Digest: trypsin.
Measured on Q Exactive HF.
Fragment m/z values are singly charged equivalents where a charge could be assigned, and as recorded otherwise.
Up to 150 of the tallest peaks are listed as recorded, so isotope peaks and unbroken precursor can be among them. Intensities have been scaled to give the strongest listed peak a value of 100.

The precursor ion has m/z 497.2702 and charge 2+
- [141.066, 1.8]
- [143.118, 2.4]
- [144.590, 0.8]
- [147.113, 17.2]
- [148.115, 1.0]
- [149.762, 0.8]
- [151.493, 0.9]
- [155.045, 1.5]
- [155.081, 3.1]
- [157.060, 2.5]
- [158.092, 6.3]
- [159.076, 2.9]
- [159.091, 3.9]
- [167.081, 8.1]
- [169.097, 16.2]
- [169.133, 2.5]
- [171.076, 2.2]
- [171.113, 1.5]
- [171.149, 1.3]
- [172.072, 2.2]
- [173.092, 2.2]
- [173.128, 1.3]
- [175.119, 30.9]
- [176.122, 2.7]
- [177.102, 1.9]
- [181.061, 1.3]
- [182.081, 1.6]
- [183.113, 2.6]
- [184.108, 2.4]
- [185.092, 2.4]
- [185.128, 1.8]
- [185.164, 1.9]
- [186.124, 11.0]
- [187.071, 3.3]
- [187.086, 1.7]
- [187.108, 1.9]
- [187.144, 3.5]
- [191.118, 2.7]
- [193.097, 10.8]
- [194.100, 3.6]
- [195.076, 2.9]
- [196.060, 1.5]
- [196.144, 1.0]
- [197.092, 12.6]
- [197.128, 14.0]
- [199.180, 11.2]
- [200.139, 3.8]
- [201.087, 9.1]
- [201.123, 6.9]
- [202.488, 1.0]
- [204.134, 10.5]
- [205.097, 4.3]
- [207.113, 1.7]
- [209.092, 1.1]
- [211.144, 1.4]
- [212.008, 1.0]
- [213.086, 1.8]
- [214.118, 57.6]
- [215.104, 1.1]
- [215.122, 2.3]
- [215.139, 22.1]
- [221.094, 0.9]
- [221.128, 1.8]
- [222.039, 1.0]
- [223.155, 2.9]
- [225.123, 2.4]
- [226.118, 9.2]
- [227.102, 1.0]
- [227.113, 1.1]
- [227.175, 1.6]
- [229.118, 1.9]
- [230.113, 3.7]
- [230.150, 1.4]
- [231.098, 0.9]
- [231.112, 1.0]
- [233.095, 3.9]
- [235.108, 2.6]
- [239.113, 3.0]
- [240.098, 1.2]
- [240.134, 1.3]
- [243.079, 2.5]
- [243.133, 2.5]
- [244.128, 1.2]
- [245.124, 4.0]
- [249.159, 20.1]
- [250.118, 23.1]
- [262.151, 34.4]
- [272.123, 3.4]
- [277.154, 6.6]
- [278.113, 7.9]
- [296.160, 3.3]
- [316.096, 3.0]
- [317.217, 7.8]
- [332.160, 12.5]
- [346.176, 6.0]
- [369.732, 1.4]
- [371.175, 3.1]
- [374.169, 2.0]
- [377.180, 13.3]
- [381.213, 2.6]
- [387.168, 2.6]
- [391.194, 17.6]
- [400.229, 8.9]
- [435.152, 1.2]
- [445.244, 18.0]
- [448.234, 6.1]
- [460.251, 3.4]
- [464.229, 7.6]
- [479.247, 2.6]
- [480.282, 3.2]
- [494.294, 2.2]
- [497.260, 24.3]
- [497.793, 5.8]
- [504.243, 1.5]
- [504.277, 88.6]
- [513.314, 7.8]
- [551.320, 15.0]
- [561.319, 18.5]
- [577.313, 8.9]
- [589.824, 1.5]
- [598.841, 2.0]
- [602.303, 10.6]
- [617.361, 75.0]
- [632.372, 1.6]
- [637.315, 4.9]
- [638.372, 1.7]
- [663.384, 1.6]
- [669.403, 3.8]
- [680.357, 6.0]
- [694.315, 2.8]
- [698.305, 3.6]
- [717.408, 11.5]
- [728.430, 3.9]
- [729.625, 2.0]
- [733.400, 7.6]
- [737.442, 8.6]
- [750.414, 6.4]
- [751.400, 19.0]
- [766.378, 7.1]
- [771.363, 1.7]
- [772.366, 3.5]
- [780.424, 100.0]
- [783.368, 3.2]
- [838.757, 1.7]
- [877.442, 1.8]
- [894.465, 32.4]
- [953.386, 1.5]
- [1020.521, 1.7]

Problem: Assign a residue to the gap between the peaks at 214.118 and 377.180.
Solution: The difference is 163.062, which corresponds to tyrosine (Y), residue mass 163.063.

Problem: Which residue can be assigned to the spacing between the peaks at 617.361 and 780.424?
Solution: Gap: 163.063 | Match: tyrosine (Y) | Residue mass: 163.063

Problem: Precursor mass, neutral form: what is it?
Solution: From (m/z − 1.00728) × 2 we get 992.526 Da.

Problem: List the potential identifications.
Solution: VNYILESR
Estimated confidence: 0.99
Lower-ranked matches: nothing close

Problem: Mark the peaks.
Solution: {"158.09": "y(1)-NH3+", "175.12": "y(1)+", "176.12": "y(1)+ 13C", "186.12": "a(2)+", "197.09": "b(2)-NH3+", "199.18": "internal IL-CO", "214.12": "b(2)+", "215.12": "b(2)+ 13C", "215.14": "internal LE-CO", "225.12": "internal LE-H2O", "227.18": "internal IL", "243.13": "internal LE", "244.13": "y(4)-NH3++", "245.12": "y(2)-NH3+", "249.16": "internal YI-CO", "250.12": "internal NY-CO", "262.15": "y(2)+", "277.15": "internal YI", "278.11": "internal NY", "374.17": "y(3)-NH3+", "377.18": "b(3)+", "391.19": "y(3)+", "504.28": "y(4)+", "617.36": "y(5)+", "780.42": "y(6)+", "877.44": "y(7)-NH3+", "894.47": "y(7)+"}

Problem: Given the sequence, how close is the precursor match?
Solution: -3.3 ppm, based on a calculated m/z of 497.2718.

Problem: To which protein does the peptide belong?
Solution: Target of rapamycin complex 2 subunit MAPKAP1 (Mapkap1, Q8BKH7), residues 482 to 489.

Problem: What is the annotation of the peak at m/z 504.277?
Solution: Identity of m/z 504.277: y(4)+ - the last 4 residues (LESR), charge 1+.